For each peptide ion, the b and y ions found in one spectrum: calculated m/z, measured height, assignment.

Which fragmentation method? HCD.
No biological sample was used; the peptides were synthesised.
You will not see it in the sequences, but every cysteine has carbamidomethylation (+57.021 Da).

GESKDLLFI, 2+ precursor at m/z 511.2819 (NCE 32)
132.102	669	y1
187.071	130	b2
274.103	20	b3
279.170	769	y2
315.658	10	b6^2
402.198	50	b4
517.225	210	b5
630.309	519	b6
743.393	999	b7
748.460	20	y6
835.492	100	y7
890.462	280	b8

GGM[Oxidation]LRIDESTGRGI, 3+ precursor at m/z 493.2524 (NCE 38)
115.050	190	b2
132.102	70	y1
189.123	80	y2
252.150	100	y5^2
262.086	260	b3
266.139	130	b5^2
295.666	10	y6^2
345.224	50	y3
375.170	10	b4
380.195	30	b7^2
402.246	949	y4
474.243	50	y9^2
503.294	999	y5
531.271	280	b5
552.294	569	y10^2
590.326	979	y6
608.836	989	y11^2
644.355	70	b6
682.354	150	y12^2
719.368	430	y7
759.382	190	b7
834.395	210	y8
888.424	70	b8
947.479	110	y9
975.456	20	b9

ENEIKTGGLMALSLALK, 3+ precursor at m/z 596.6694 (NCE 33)
147.113	210	y1
244.093	120	b2
260.197	220	y2
331.234	170	y3
373.135	100	b3
444.318	140	y4
486.219	40	b4
531.350	649	y5
644.434	709	y6
651.894	130	y13^2
708.436	30	y14^2
715.471	999	y7
772.958	30	y15^2
829.405	70	b8
846.512	350	y8
942.489	130	b9
1073.639	30	y11
1174.686	90	y12

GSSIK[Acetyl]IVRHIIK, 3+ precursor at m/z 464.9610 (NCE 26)
145.061	130	b2
147.113	100	y1
260.197	50	y2
373.281	10	y3
383.258	30	y6^2
439.800	70	y7^2
524.853	539	y8^2
567.343	20	b10^2
581.395	360	y9^2
624.911	999	y10^2
668.427	20	y11^2
765.509	10	y6

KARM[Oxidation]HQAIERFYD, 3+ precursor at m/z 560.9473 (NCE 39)
134.045	130	y1
297.108	120	y2
320.671	260	b5^2
356.240	100	b3
384.700	90	b6^2
476.761	30	b8^2
541.282	30	b9^2
589.783	50	y9^2
600.278	220	y4
619.333	40	b10^2
640.335	180	b5
729.320	529	y5
741.351	40	y11^2
776.870	60	y12^2
842.404	749	y6
913.441	999	y7
1041.500	190	y8
1178.559	40	y9

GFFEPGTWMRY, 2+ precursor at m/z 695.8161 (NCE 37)
205.097	180	b2
338.182	40	y2
352.166	90	b3
455.716	70	y7^2
469.223	80	y3
655.302	100	y4
756.350	70	y5
813.371	190	y6
910.424	999	y7
1039.467	90	y8
1186.535	60	y9